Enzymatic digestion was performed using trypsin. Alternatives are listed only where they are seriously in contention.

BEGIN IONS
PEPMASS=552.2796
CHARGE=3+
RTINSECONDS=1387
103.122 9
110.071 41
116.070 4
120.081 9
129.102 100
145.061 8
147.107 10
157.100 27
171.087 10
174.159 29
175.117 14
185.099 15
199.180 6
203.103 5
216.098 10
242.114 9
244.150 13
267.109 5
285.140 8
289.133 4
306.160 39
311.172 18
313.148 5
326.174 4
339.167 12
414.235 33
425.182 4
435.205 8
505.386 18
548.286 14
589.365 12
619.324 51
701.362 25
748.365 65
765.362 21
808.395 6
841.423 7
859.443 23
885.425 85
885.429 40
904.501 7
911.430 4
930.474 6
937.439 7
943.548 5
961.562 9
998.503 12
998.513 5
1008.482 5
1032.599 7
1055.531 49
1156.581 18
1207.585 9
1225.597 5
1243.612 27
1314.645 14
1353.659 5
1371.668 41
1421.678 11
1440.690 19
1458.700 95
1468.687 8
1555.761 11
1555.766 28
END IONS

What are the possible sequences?
VPSGASTGIHEALEMR
ID confidence: near certain

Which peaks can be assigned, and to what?
175.117 [y1 +R], 306.160 [y2 +M], 435.205 [y3 +E], 548.286 [y4 +L], 619.324 [y5 +A], 748.365 [y6 +E], 885.425 [y7 +H], 998.513 [y8 +I], 1055.531 [y9 +G], 1156.581 [y10 +T], 1243.612 [y11 +S], 1314.645 [y12 +A], 1371.668 [y13 +G], 1458.700 [y14 +S], 1555.761 [y15 +P], 289.133 [y2-NH3], 1225.597 [y11-H2O], 1353.659 [y13-H2O], 1440.690 [y14-H2O], 145.061 [int. SG], 216.098 [int. SGA], 242.114 [int. PSG], 267.109 [int. HE], 313.148 [int. PSGA], 110.071 [imm H]

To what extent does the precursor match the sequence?
The deviation from the calculated m/z of 552.2788 is +1.5 ppm.

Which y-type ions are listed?
y1, y2, y3, y4, y5, y6, y7, y8, y9, y10, y11, y12, y13, y14 and y15.

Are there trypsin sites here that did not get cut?
No missed sites.